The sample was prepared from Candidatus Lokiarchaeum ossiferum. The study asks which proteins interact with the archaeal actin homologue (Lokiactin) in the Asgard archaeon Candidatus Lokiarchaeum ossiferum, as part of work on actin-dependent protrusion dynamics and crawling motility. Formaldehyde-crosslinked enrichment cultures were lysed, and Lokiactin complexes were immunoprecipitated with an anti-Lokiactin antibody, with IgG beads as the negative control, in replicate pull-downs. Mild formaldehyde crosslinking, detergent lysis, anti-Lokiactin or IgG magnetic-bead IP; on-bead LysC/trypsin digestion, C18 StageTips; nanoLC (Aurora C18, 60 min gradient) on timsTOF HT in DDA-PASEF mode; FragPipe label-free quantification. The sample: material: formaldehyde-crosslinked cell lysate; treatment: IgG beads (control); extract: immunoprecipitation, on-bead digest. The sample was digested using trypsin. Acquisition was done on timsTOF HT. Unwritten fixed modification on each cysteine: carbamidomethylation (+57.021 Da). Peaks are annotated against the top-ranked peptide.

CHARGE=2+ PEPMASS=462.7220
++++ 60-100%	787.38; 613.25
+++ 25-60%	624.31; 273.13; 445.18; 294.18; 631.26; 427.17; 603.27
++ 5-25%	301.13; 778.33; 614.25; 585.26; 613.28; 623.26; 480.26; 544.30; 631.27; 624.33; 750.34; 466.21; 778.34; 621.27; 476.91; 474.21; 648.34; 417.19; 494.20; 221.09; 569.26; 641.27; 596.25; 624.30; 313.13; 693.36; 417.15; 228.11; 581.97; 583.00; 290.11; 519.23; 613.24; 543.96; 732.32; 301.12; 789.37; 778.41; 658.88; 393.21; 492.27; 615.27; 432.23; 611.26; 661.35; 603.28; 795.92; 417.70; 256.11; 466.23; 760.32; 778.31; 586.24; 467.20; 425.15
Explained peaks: 294.18 (y2+), 480.26 (y3+), 624.31 (y5+), 787.38 (y6+), 301.13 (b2+), 445.18 (b4+), 631.26 (b5+), 778.33 (b6+), 427.17 (b4-H2O+), 613.25 (b5-H2O+), 760.32 (b6-H2O+), 273.13 (a2+), 417.19 (a4+), 603.27 (a5+), 494.20 (YGSW internal)
Suggested sequence: HYGSWFK - 95%
Chemical formula: C46H57N11O10; Backbone bonds with an ion: 5 of 6; Organism: Candidatus Lokiarchaeum; Measured neutral mass: 923.429 Da